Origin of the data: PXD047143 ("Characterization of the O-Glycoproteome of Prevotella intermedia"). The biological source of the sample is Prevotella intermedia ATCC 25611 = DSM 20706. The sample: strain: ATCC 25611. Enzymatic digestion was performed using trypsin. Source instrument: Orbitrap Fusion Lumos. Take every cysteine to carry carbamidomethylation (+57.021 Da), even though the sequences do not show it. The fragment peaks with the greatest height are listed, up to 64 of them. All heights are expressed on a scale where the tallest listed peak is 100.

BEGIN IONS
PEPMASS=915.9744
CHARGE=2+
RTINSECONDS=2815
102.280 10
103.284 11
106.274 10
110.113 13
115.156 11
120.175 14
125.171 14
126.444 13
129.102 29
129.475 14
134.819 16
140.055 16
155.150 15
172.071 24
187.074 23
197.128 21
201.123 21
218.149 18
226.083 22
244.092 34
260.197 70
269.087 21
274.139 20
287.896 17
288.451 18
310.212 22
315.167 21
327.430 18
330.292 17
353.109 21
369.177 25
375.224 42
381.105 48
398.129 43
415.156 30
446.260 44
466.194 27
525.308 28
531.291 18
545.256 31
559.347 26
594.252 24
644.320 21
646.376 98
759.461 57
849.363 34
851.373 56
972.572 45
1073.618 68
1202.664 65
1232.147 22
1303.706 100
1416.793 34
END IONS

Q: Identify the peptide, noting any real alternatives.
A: GNNELTETNVISIADLK
Reliability: very strong, 99%

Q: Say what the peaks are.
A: 1303.706 (y12) | 646.376 (y6) | 260.197 (y2) | 1073.618 (y10) | 1202.664 (y11) | 759.461 (y7) | 972.572 (y9) | 446.260 (y4) | 398.129 (b4-NH3) | 375.224 (y3) | 1416.793 (y13) | 244.092 (int NE) | 415.156 (b4) | 129.102 (y1-H2O) | 559.347 (y5) | 172.071 (b2) | 226.083 (int NE-H2O) | 269.087 (b3-NH3) | 201.123 (int IS) | 315.167 (int TNV)